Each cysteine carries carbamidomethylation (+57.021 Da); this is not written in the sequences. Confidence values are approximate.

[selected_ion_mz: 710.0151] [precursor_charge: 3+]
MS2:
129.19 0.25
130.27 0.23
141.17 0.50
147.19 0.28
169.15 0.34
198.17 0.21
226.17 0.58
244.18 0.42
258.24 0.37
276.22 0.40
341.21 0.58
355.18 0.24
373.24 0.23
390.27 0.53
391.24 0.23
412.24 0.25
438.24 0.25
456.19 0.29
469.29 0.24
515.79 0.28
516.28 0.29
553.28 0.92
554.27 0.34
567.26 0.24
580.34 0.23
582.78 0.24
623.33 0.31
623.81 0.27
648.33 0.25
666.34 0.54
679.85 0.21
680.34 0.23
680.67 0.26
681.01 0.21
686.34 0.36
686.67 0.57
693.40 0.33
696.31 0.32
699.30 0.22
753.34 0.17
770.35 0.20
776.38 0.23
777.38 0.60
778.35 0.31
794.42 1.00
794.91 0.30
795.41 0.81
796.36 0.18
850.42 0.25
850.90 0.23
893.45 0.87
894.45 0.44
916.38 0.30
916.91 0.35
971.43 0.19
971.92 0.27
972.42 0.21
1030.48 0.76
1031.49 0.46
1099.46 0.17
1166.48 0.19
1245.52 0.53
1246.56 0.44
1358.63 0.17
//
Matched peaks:
y1+ +K 147.19
y2+ +E 276.22
y3+ +N 390.27
y4+ +Y 553.28
y5+ +I 666.34
y6+ +Q 794.42
y7+ +V 893.45
y8+ +H 1030.48
y8++ 515.79
y10+ +SQ 1245.52
y10++ 623.81
y11+ +I 1358.63
y11++ 679.85
y13++ +TE 794.91
y15++ +DQ 916.91
y17+++ +PQ 686.67
b2+ +AP 169.15
b4+ +QD 412.24
b7+ +QTE 770.35
y1-H2O+ 129.19
y3-NH3+ 373.24
y6-H2O+ 776.38
b7-NH3+ 753.34
a2+ 141.17
y14-NH3++ or y14-H2O++ 850.42
y4+ iso1 554.27
y7+ iso1 894.45
y8+ iso1 1031.49
y10+ iso1 1246.56
Likeliest peptide: APQDQTEISQHVQIYNEK - high
Mods: none
Precursor mass error: +0.1 ppm
Share of listed intensity explained: 53%
From protein: Phycobilisome linker polypeptide (Tery_0999, Q117E7)
Observed mass: 2127.023 Da

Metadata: Sampled organism(s): Trichodesmium erythraeum IMS101. Sample conditions: strain: IMS101. For digestion, trypsin was used. Instrument used: Orbitrap Fusion. Fragment m/z values are accurate only to about 0.5.